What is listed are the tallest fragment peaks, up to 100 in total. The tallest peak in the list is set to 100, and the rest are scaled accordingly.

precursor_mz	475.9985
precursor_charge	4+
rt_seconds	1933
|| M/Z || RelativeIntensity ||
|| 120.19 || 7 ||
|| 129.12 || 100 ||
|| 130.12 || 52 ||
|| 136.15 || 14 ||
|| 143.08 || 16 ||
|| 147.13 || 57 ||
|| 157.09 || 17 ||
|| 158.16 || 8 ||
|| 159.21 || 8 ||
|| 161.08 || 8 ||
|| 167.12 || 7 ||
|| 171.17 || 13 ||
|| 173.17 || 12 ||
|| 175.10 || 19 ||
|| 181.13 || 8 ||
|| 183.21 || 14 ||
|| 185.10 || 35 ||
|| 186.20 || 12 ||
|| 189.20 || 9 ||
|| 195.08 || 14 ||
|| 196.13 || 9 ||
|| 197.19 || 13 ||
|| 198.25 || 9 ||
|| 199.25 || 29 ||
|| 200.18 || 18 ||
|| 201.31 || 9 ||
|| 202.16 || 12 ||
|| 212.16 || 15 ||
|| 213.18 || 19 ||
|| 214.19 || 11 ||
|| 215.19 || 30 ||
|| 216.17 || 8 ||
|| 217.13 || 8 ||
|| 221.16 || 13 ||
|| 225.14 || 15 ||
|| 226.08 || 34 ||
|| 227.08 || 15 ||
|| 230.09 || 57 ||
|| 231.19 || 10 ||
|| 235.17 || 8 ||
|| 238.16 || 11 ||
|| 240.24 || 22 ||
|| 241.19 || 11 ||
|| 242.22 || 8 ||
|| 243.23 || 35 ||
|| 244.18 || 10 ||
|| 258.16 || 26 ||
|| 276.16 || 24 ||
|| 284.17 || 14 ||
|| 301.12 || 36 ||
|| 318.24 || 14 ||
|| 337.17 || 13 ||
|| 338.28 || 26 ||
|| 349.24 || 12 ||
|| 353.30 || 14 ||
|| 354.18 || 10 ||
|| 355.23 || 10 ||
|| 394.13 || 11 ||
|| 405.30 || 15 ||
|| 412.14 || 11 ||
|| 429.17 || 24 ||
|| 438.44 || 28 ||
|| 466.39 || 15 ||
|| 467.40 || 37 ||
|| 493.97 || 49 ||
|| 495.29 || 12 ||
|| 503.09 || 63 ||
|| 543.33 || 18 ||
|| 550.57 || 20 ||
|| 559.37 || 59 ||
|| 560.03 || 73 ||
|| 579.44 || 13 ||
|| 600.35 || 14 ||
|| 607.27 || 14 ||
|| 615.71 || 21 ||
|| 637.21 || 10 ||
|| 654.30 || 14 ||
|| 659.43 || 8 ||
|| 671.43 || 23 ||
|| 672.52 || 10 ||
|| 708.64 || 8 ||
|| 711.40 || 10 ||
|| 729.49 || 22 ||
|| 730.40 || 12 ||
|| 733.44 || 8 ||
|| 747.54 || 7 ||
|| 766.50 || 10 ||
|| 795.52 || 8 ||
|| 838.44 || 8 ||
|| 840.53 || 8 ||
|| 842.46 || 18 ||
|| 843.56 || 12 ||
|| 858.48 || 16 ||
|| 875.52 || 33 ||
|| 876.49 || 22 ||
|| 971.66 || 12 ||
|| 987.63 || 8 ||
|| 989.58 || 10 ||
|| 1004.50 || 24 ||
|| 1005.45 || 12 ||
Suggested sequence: DNAQNQLLESERVKEK, probability 0.99
Mass error: -0.1 ppm; Bond coverage: 9 of 15; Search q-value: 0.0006; Protein match: Gliding motility protein GldO (BB050_00766, A0A1G5KDD9); Location: 303-318; Neutral mass: 1899.965 Da; Order not fixed by the main ion series: D1-N2, N5-L7, S10-E11, R12-K14
Assigned peaks: y1-H2O at 129.12; y1 at 147.13; b2 at 230.09; y2-H2O at 258.16; y2 at 276.16; b3 at 301.12; b4-NH3 at 412.14; b4 at 429.17; y7(2+) at 438.44; y8(2+) at 503.09; y9(2+) at 559.37; b6-NH3 at 654.30; y5 at 659.43; y7-NH3 at 858.48; y7 at 875.52; y7 13C at 876.49; y8 at 1004.50; y8 13C at 1005.45

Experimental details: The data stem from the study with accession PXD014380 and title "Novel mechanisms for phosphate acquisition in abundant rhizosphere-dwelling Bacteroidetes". Organism: Flavobacterium sp. 316. Recorded for this sample: strain: DSM2064 (UW101); treatment: phosphate deplete; dose: 50 µM KH2PO4; medium: Minimal A medium with glucose. Protease for the digest: trypsin. Instrument of acquisition: Orbitrap Fusion ETD. MS2 resolution: low (0.5 m/z tolerance).